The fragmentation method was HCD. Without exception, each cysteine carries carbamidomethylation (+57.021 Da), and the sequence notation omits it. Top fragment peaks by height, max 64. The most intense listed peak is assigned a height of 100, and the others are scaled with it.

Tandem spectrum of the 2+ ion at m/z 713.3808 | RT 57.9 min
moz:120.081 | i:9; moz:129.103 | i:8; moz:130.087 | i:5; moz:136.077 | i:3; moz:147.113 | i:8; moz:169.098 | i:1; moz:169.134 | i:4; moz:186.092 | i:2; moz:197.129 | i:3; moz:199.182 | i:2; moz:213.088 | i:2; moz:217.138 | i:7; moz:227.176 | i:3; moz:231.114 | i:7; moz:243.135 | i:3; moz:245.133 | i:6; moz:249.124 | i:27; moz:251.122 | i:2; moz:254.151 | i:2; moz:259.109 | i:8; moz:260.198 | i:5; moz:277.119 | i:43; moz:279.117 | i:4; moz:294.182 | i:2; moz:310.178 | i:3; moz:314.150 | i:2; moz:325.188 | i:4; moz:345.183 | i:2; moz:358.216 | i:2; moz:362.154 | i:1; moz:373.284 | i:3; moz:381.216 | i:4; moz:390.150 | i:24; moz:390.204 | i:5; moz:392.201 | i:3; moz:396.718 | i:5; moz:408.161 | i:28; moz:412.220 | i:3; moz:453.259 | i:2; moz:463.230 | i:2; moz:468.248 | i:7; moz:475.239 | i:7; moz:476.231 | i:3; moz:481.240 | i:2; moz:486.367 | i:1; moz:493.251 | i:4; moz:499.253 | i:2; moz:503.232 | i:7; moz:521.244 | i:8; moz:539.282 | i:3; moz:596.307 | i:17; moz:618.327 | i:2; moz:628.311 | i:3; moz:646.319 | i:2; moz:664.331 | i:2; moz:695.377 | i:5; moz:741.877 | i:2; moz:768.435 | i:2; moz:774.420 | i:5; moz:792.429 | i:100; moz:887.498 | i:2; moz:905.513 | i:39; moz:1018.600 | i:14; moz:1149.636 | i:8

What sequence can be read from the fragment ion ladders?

Precursor: m/z 713.3808; charge: 2+; neutral mass: 1424.747 Da.

The y series goes from the C-terminus, and its starting value is water plus a proton (19.018):
y1 147.113: +128.095 = K
y2 294.182: +147.069 = F
y3 381.216: +87.034 = S
y4 468.248: +87.032 = S
y5 539.282: +71.034 = A
y6 596.307: +57.025 = G
y7 695.377: +99.070 = V
y8 792.429: +97.052 = P
y9 905.513: +113.084 = L/I
y10 1018.600: +113.087 = L/I
y11 1149.636: +131.036 = M
Difference between MH+ and the last y ion: 276.12 = tentatively E + F, order unknown

In the b series, reading runs from the N-terminus and begins at a proton (1.007):
b2 277.119: +276.112 = tentatively E + F, order unknown
b3 408.161: +131.042 = M
b4 521.244: +113.083 = L/I

Putting the steps together: {276.112}MLLPVGASSFK. This is not a full sequence. I and L are not distinguished.

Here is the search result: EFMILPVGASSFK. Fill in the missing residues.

276.112 Da is EF, whose residues add up to 276.111.
Total: 1424.737 Da calculated, 1424.747 Da from the precursor.

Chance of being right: 99%
Marked peaks: 120.081 -> F immonium | 129.103 -> y(1)-H2O | 130.087 -> y(1)-NH3 | 147.113 -> y(1) | 169.134 -> int. PV-CO | 197.129 -> int. PV | 199.182 -> int. IL-CO | 217.138 -> int. MI-CO | 227.176 -> int. IL | 245.133 -> int. MI | 249.124 -> a(2) | 251.122 -> int. FM-CO | 254.151 -> int. PVG | 259.109 -> b(2)-H2O | 277.119 -> b(2) | 279.117 -> int. FM | 294.182 -> y(2) | 325.188 -> int. PVGA | 358.216 -> int. MIL | 381.216 -> y(3) | 390.150 -> b(3)-H2O | 392.201 -> int. FMI | 396.718 -> y(8)++ | 408.161 -> b(3) | 412.220 -> int. PVGAS | 453.259 -> y(9)++ | 468.248 -> y(4) | 493.251 -> a(4) | 499.253 -> int. PVGASS | 503.232 -> b(4)-H2O | 521.244 -> b(4) | 539.282 -> y(5) | 596.307 -> y(6) | 695.377 -> y(7) | 774.420 -> y(8)-H2O | 792.429 -> y(8) | 887.498 -> y(9)-H2O | 905.513 -> y(9) | 1018.600 -> y(10) | 1149.636 -> y(11)